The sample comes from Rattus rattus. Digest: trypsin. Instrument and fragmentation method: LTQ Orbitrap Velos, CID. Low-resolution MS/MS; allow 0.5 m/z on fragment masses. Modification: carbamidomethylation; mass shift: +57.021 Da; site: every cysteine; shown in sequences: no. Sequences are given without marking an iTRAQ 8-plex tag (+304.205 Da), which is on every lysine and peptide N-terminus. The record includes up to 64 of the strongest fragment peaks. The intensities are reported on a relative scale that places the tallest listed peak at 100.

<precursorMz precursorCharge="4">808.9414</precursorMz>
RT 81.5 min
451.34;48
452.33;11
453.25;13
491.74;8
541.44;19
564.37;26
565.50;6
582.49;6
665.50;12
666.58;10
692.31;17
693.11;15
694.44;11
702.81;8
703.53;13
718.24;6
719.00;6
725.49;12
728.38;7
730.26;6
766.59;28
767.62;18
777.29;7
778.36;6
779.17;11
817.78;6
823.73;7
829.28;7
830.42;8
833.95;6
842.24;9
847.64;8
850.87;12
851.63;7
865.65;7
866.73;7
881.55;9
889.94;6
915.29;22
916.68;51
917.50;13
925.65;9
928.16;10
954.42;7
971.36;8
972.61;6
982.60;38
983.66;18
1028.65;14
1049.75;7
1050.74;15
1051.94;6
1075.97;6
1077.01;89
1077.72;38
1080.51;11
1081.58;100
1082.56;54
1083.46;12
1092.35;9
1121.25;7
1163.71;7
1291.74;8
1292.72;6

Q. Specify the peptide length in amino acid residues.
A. Residues: 25.

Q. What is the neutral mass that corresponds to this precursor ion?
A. Subtract 1.00728 from the m/z and multiply the result by 4: 3231.736 Da.

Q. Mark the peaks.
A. y1 (451.34) | y2 (564.37) | y3 (665.50) | y4 (766.59) | y5 (865.65) | y7 (1050.74) | y8 (1163.71) | y8 2+ (582.49) | y14 2+ (850.87) | y15 2+ (915.29) | y18 2+ (1077.01) | b3 (725.49) | b6 (982.60) | b7 (1081.58) | b7 2+ (541.44) | b9 (1291.74) | b14 2+ (889.94) | b15 2+ (925.65) | b18 2+ (1092.35) | y5-H2O (847.64) | b15-H2O 2+ (916.68) | y2 iso1 (565.50) | y4 iso1 (767.62) | b6 iso1 (983.66) | b7 iso1 (1082.56) | b9 iso1 (1292.72)

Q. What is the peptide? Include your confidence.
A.
* M[Oxidation]CLAADVPLIESGTAGYLGQVTTIK, firm

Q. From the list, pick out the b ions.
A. b3, b6, b7, b9, b14, b15 and b18.

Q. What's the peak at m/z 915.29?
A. The ion observed at m/z 915.29 is y15 2+. It represents the last 15 residues (ESGTAGYLGQVTTIK), charge 2+.

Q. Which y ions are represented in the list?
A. y1, y2, y3, y4, y5, y7, y8, y14, y15 and y18.